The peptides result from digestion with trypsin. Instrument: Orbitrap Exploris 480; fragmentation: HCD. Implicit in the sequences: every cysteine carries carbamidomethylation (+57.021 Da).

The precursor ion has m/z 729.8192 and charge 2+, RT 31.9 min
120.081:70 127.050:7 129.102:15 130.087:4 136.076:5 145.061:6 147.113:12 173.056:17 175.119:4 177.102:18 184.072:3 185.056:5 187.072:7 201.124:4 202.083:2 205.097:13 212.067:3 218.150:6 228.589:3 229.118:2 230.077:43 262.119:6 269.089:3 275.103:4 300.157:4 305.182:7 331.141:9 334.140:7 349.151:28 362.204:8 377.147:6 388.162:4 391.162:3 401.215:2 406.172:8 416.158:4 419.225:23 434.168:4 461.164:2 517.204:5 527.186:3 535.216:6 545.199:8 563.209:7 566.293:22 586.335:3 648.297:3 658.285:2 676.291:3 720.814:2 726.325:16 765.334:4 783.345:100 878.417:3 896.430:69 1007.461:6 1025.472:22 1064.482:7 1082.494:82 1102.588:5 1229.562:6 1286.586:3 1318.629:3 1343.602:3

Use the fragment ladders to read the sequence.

From precursor m/z 729.8192 and charge 2+, the neutral mass comes to 1457.624 Da.

y series, C-terminal residue first, counted from water plus a proton (19.018):
y1 147.113: +128.095 = K
y2 218.150: +71.037 = A
y3 305.182: +87.032 = S
y4 362.204: +57.022 = G
y5 419.225: +57.021 = G
y6 566.293: +147.068 = F
y7 726.325: +160.032 = C(+57.02)
y8 783.345: +57.020 = G
y9 896.430: +113.085 = L/I
y10 1025.472: +129.042 = E
y11 1082.494: +57.022 = G
y12 1229.562: +147.068 = F
y13 1286.586: +57.024 = G
y14 1343.602: +57.016 = G
MH+ - last y ion: 115.03 = maybe D

The b series is read from the N-terminus and starts from a proton (1.007):
b2 173.056: +172.049 = possibly D + G
b3 230.077: +57.021 = G
b4 377.147: +147.070 = F
b5 434.168: +57.021 = G
b6 563.209: +129.041 = E
b7 676.291: +113.082 = L/I

So far the sequence reads [gap 115.03]GGFGELGCFGGSAK, with masses in place of the unread parts. I and L are not distinguished.

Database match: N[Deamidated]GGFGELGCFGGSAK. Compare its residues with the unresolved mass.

- N[Deamidated]: calculated 115.027, observed 115.03
Calculated mass 1457.625 Da; observed 1457.624 Da.

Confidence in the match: secure
Identified fragments:
783.345: y_8
1082.494: y_11
120.081: immonium F
896.430: y_9
230.077: b_3
349.151: a_4
419.225: y_5
1025.472: y_10
566.293: y_6
177.102: int. GF-CO
173.056: b_2
726.325: y_7
129.102: y_1-H2O
205.097: int. GF
147.113: y_1
331.141: int. LGC
545.199: b_6-H2O
362.204: y_4
406.172: a_5
563.209: b_6
1064.482: y_11-H2O
187.072: int. GE
334.140: int. FGE
305.182: y_3
218.150: y_2
145.061: a_2
1007.461: y_10-H2O
1229.562: y_12
262.119: int. GGF
377.147: b_4
535.216: a_6
765.334: y_8-H2O
130.087: y_1-NH3
416.158: b_5-H2O
201.124: y_2-NH3
300.157: int. GEL
434.168: b_5
1286.586: y_13
676.291: b_7
1343.602: y_14
878.417: y_9-H2O
212.067: b_3-H2O
648.297: a_7
391.162: int. GFGE
202.083: a_3
720.814: prec-H2O(2+)
401.215: y_5-H2O
658.285: b_7-H2O